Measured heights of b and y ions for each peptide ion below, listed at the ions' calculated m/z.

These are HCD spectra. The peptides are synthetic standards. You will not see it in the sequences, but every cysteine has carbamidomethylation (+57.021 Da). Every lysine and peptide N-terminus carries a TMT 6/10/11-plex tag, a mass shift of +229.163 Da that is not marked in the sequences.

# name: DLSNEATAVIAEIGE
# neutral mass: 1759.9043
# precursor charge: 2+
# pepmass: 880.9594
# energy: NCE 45
m/z | intensity | annotation
:-: | :-: | :-:
148.06 | 9 | y1
205.08 | 14 | y2
318.17 | 3 | y3
345.20 | 36 | b1
458.28 | 33 | b2
545.31 | 39 | b3
659.36 | 84 | b4
788.40 | 100 | b5
859.44 | 52 | b6
960.48 | 37 | b7
1031.52 | 37 | b8
1130.59 | 11 | b9

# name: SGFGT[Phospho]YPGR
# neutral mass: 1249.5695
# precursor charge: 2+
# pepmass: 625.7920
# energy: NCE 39
m/z | intensity | annotation
:-: | :-: | :-:
175.12 | 100 | y1
232.14 | 6 | y2
317.20 | 33 | b1
329.19 | 76 | y3
374.22 | 31 | b2
492.26 | 39 | y4
521.29 | 35 | b3
578.31 | 38 | b4

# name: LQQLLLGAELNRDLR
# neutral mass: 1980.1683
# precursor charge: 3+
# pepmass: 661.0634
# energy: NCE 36
m/z | intensity | annotation
:-: | :-: | :-:
175.12 | 12 | y1
288.20 | 100 | y2
343.25 | 6 | b1
393.73 | 4 | y6 2+
403.23 | 1 | y3
471.31 | 6 | b2
599.37 | 13 | b3
691.91 | 1 | y12 2+
712.46 | 13 | b4
755.94 | 1 | y13 2+
789.98 | 2 | b12 2+
819.97 | 4 | y14 2+
825.54 | 10 | b5
847.49 | 86 | b13 2+
904.04 | 3 | b14 2+
938.62 | 3 | b6
995.65 | 2 | b7
1043.56 | 2 | y9
1066.68 | 1 | b8
1195.72 | 2 | b9

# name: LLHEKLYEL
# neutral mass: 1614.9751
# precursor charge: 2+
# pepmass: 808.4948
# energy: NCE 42
m/z | intensity | annotation
:-: | :-: | :-:
343.25 | 100 | b1
456.34 | 62 | b2
540.35 | 32 | b5 2+
580.83 | 2 | y7 2+
593.40 | 29 | b3
596.89 | 15 | b6 2+
678.43 | 7 | b7 2+
722.44 | 29 | b4
742.95 | 4 | b8 2+
894.55 | 16 | y5
1023.59 | 9 | y6
1160.65 | 9 | y7
1273.74 | 5 | y8

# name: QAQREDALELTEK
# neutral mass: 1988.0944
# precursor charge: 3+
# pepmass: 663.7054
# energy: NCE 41
m/z | intensity | annotation
:-: | :-: | :-:
357.22 | 11 | b4 2+
358.23 | 20 | b1
376.28 | 37 | y1
421.74 | 6 | b5 2+
429.27 | 13 | b2
479.25 | 100 | b6 2+
505.32 | 25 | y2
514.77 | 13 | b7 2+
557.32 | 28 | b3
571.31 | 15 | b8 2+
606.37 | 43 | y3
635.83 | 51 | b9 2+
692.38 | 10 | b10 2+
713.43 | 2 | b4
716.90 | 2 | y10 2+
719.45 | 23 | y4
742.90 | 5 | b11 2+
807.42 | 6 | b12 2+
816.44 | 10 | y12 2+
848.49 | 17 | y5
957.50 | 12 | b6
961.58 | 6 | y6
1028.53 | 3 | b7
1032.61 | 19 | y7
1141.62 | 2 | b8
1147.64 | 2 | y8
1270.66 | 11 | b9
1383.74 | 2 | b10

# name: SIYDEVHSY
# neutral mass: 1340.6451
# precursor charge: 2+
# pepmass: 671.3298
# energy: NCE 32
m/z | intensity | annotation
:-: | :-: | :-:
182.08 | 2 | y1
269.11 | 4 | y2
317.20 | 5 | b1
406.17 | 18 | y3
430.29 | 7 | b2
505.24 | 2 | y4
537.28 | 17 | b7 2+
580.79 | 13 | b8 2+
593.35 | 7 | b3
634.28 | 1 | y5
708.38 | 43 | b4
837.42 | 100 | b5
936.49 | 81 | b6
1073.55 | 1 | b7

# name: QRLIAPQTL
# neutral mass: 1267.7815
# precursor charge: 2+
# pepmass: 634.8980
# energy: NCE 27
m/z | intensity | annotation
:-: | :-: | :-:
132.10 | 2 | y1
233.15 | 24 | y2
358.23 | 6 | b1
361.21 | 2 | y3
370.75 | 3 | b4 2+
406.27 | 20 | b5 2+
454.80 | 11 | b6 2+
458.26 | 52 | y4
514.33 | 4 | b2
518.83 | 64 | b7 2+
529.30 | 19 | y5
569.35 | 100 | b8 2+
627.41 | 5 | b3
740.50 | 19 | b4
811.54 | 41 | b5
911.57 | 3 | y8
1036.65 | 15 | b7